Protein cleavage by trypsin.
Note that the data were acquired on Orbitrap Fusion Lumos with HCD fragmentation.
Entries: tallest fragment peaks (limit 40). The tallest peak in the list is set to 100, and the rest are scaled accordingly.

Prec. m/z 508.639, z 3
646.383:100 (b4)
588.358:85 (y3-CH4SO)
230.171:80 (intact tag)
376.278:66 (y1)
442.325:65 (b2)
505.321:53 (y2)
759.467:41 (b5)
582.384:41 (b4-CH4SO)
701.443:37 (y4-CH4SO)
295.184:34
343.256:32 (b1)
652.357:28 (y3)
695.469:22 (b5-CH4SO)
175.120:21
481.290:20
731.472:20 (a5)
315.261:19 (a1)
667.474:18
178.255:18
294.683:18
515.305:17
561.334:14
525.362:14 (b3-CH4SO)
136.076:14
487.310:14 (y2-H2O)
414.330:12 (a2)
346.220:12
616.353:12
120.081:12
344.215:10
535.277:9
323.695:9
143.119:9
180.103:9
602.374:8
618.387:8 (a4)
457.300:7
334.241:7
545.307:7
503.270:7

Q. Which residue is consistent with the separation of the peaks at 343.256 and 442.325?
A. They sit 99.069 apart, and that matches valine (V) (residue mass 99.068).

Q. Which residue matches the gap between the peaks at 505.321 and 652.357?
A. The spacing of 147.036 matches methionine (M) with oxidation, whose residue mass is 147.035.

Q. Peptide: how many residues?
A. It has 9 residues.

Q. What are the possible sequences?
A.
* (tmt)-LVM(ox)GLIM(ox)EK(tmt) (99%)

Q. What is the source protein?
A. Cell division protein (Dhaf_2994, B8FYU4), residues 13 to 21.

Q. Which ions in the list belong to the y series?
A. y1, y2 and y3.